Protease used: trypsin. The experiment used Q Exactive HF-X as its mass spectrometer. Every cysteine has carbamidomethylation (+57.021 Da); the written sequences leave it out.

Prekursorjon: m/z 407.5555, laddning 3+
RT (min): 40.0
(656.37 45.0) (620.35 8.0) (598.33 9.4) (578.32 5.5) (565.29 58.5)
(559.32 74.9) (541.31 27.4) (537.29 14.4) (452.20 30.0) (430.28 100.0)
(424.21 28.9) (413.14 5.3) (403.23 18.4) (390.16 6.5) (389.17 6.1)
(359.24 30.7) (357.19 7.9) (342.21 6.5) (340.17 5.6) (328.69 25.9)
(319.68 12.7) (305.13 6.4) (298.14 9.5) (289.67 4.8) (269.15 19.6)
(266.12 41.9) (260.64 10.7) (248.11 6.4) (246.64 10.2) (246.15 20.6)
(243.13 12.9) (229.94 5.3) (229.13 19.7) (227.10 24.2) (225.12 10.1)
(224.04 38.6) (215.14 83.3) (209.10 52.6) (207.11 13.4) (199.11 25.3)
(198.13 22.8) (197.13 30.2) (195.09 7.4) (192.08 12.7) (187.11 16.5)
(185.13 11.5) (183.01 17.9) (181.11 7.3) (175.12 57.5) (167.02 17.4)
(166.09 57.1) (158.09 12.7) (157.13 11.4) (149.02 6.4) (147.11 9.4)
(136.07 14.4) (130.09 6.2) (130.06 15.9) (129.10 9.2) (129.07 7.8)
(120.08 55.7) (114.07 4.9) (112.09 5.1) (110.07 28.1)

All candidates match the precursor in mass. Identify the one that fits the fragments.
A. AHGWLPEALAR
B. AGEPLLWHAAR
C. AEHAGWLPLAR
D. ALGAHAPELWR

A, which is AHGWLPEALAR.

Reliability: very strong, 99%
Assignments:
y4: 430.28
y5: 559.32
b5: 565.29
y1: 175.12
b2: 209.10
y6: 656.37
b3: 266.12
y3: 359.24
b4: 452.20
a4: 424.21
imm(H): 110.07
y5-H2O: 541.31
y6^2+: 328.69
int PE-CO: 199.11
int PE: 227.10
y2: 246.15
y2-NH3: 229.13
y1-NH3: 158.09
y6-H2O^2+: 319.68
int AL: 185.13
int AL-CO: 157.13
int PEA: 298.14
int GWL: 357.19
int HG: 195.09
a2: 181.11
y3-NH3: 342.21
b3-H2O: 248.11
imm(R-NH3): 112.09